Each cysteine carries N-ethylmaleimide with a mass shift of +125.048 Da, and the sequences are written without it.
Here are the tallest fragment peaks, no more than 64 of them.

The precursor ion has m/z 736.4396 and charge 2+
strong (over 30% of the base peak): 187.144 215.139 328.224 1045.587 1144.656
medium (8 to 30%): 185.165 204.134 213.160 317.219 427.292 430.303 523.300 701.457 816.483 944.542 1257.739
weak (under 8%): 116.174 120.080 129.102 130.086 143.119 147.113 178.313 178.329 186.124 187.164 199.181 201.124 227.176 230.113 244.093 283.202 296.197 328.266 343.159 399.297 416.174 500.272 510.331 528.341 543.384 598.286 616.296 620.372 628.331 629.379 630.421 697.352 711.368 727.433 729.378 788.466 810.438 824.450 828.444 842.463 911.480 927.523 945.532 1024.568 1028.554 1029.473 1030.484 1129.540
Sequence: TLIVTQDASIIIGK - 99%
Chemical formula: C66H118N16O21; Error: -0.7 ppm; Cleavages seen: 12 of 13
Peak assignments:
129.10 → y1-H2O
130.09 → y1-NH3
147.11 → y1
185.17 → IV-CO internal
186.12 → y2-H2O
187.14 → a2
199.18 → LI-CO internal
201.12 → VT internal
204.13 → y2
213.16 → IV internal
215.14 → b2
227.18 → LI internal
230.11 → TQ internal
244.09 → QD internal
317.22 → y3
328.22 → b3
399.30 → a4
427.29 → b4
430.30 → y4
510.33 → b5-H2O
523.30 → y10++
528.34 → b5
543.38 → y5
620.37 → y12-H2O++
629.38 → y12++
630.42 → y6
701.46 → y7
727.43 → precursor-H2O++
816.48 → y8
824.45 → b8-H2O
842.46 → b8
911.48 → b9-H2O
927.52 → y9-NH3
944.54 → y9
1024.57 → b10-H2O
1028.55 → y10-NH3
1045.59 → y10
1144.66 → y11
1257.74 → y12

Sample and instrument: The study covers Yarrowia lipolytica and Rhodotorula toruloides. Sample conditions: strain: IFO0880; material: cells; method: label-free data-dependent acquisition, Orbitrap Fusion Lumos. Protein cleavage by trypsin. Peptides were fragmented with HCD.